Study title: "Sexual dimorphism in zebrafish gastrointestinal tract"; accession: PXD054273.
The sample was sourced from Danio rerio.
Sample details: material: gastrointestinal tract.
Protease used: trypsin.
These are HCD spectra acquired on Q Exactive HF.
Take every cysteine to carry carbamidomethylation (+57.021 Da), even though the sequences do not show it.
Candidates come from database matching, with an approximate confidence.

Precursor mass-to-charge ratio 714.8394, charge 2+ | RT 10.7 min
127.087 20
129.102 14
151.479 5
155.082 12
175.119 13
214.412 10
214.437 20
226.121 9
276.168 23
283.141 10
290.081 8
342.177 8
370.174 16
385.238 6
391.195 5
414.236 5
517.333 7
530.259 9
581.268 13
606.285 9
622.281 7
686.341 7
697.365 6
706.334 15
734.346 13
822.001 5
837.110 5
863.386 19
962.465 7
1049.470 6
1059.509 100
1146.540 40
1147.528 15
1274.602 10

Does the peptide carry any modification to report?
No, there is none to report.

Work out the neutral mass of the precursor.
1427.664 Da, obtained as 2 × (m/z − 1.00728).

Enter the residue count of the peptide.
A total of 13 residues.

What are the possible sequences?
1) GPQSPVEQSQDTR - 99%

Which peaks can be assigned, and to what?
127.087 a2, 155.082 b2, 175.119 y1, 226.121 int PQ, 276.168 y2, 283.141 b3, 342.177 a4, 370.174 b4, 391.195 y3, 530.259 y9 2+, 606.285 y5, 706.334 precursor-NH3 2+, 734.346 y6, 863.386 y7, 962.465 y8, 1059.509 y9, 1146.540 y10, 1274.602 y11

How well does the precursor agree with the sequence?
Error in ppm: +0.1 (calculated m/z 714.8393).